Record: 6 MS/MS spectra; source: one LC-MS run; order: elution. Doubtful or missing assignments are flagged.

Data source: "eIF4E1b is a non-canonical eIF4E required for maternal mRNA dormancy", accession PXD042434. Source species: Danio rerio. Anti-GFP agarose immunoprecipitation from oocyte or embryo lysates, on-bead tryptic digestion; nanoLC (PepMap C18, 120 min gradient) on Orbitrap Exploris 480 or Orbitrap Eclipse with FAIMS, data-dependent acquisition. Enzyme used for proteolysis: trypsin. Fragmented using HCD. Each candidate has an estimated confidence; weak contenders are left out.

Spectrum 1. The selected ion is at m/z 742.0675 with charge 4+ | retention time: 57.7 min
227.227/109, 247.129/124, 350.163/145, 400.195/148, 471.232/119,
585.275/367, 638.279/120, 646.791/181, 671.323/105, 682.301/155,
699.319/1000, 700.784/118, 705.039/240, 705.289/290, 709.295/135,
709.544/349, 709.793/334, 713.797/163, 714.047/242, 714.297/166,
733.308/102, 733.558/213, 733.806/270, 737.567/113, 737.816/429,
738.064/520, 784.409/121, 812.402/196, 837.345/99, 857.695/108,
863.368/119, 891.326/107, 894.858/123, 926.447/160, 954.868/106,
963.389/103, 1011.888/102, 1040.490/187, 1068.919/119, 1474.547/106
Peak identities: y2 +DI = 247.129, y7 = 891.326, y13 = 1474.547, y15^2+ +AK = 837.345, y16^2+ +D = 894.858, y17^2+ +H = 963.389, b3 +RNE = 400.195, b4 +A = 471.232, b5 +N = 585.275, b6 +N = 699.319, b6^2+ = 350.163, b7 +I = 812.402, b8 +N = 926.447, b9 +N = 1040.490, b11^2+ +HD = 646.791, b23^3+ = 863.368, y17-17^2+ = 954.868, y18-17^2+ = 1011.888, y19-17^2+ = 1068.919, b11-17^2+ = 638.279, a6 = 671.323, a7 = 784.409, prec-18^4+ = 737.567, prec-17^4+ = 737.816, prec-17^4+ M+1 = 738.064
Proposed sequence: RNEANNINNHDAKPGQGEDAQFEMDI + a calcium ion in place of two protons (+37.947 Da) (site open) - probable

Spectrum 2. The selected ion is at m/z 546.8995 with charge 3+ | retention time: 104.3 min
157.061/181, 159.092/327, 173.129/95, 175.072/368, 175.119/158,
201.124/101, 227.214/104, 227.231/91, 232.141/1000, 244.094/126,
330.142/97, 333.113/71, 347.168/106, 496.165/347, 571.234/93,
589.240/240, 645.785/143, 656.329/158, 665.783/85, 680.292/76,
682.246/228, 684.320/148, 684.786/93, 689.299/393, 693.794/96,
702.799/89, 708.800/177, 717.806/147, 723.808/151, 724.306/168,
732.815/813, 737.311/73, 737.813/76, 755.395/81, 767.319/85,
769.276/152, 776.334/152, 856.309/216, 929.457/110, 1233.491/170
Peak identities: -
Proposed sequence: unassigned

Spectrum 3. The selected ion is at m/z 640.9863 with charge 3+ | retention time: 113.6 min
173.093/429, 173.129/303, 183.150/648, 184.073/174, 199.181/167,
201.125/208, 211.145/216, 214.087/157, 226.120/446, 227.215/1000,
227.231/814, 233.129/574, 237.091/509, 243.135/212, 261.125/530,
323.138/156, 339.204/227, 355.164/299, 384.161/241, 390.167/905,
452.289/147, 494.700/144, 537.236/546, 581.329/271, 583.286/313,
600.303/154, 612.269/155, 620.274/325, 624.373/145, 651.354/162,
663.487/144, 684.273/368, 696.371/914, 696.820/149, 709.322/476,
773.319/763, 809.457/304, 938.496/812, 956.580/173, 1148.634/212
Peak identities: y2 +M(ox)A = 237.091, y3 +F = 384.161, y6 +PYE = 773.319, b5 = 583.286, b6 +L = 696.371, b7 +L = 809.457, b8 +E = 938.496, b10 +PI = 1148.634, y2-64 = 173.093, y5-64 = 612.269, y6-64 = 709.322, PQL internal = 339.204, PYE internal = 390.167, PQLL internal = 452.289, PYEF internal = 537.236, PQLLE internal = 581.329, PIPYE internal = 600.303, PYEFM(ox) internal = 684.273
Proposed sequence: N(deam)NKPQLLEPIPYEFM(ox)A - unlikely or NN(deam)KPQLLEPIPYEFM(ox)A - unlikely or NNKPQ(deam)LLEPIPYEFM(ox)A - unlikely
Positional isomers that this scan does not fully resolve.

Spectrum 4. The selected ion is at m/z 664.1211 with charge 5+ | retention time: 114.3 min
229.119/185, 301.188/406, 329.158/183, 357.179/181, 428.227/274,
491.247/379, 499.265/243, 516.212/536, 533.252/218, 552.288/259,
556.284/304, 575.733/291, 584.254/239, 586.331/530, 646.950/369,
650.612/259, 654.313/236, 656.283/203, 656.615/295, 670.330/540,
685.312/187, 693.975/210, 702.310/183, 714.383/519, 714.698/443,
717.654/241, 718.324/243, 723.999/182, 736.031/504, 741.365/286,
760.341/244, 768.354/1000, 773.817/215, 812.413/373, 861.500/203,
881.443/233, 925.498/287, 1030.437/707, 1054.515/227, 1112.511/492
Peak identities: y3 +PGK = 301.188, y5 +NH = 552.288, y7 +M(ox)L = 812.413, y8 +I = 925.498, y19^2+ = 1054.515, b3 +RGD = 329.158, b4 +V = 428.227, b5 +A = 499.265, b6 +G = 556.284, b7 +N = 670.330, b8 +A = 741.365, b11 +QQD = 1112.511, b15^2+ = 773.817, y8-64 = 861.500
Proposed sequence: RGDVAGNAQQDPPSDVSSFIAQIIM(ox)LNHPGK with a calcium ion in place of two protons (+37.947 Da); the site is not settled - possible

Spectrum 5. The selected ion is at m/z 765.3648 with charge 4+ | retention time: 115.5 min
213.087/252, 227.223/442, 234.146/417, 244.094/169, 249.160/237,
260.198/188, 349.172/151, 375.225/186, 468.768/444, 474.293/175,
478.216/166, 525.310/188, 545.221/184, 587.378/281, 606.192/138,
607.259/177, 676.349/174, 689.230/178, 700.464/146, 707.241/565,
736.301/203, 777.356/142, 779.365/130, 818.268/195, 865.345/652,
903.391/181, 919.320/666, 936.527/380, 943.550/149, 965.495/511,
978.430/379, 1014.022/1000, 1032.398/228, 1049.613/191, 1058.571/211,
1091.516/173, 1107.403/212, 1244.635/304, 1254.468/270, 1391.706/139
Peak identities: y2 +SK = 234.146, y3 +D = 349.172, y4 +E = 478.216, y5 +E = 607.259, y6 +Q[+0.9840] = 736.301, y7 +E = 865.345, y8 +I = 978.430, y9 +I = 1091.516, y17^2+ = 965.495, y18^2+ +P = 1014.022, y18^3+ = 676.349, b6 = 707.241, b8 +PD = 919.320, b9 +I = 1032.398, b6-18 = 689.230, PD internal = 213.087, PPC[+45.9877]C[+45.9877]L internal = 606.192
Proposed sequence: TPPC[+45.9877]C[+45.9877]LPDIPGVTRPSLQIIEQ[+0.9840]EEDSK - probable

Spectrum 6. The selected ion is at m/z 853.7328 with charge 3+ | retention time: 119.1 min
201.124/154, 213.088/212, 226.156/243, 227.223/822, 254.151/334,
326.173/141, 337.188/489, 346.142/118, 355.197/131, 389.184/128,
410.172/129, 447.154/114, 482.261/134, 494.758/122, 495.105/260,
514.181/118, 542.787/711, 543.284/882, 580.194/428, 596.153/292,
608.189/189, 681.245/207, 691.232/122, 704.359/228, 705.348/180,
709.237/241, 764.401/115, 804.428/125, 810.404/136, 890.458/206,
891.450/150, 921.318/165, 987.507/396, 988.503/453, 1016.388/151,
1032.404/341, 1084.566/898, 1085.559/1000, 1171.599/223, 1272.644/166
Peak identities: y6 = 704.359, y8 +SV = 890.458, y9 +P = 987.507, y10 +P = 1084.566, y10^2+ = 542.787, y11 +S = 1171.599, y12 +T = 1272.644, b4 = 447.154, b5 +C[+45.9877] = 596.153, b6 +L = 709.237, b8 +PD = 921.318, b6-18 = 691.232, b9-18 = 1016.388, a6 = 681.245, PGV internal = 254.151, LPD internal = 326.173, PGVT internal = 355.197, PPSVT internal = 482.261, PPC[+47.9847]C[+45.9877] internal = 495.105, PPC[+47.9847]C[+45.9877]L internal = 608.189, y10^2+ M+1 = 543.284, y9 M+1 = 988.503
Proposed sequence: TPPC[+47.9847]C[+45.9877]LPDIPGVTSPPSVTVNNEK - unlikely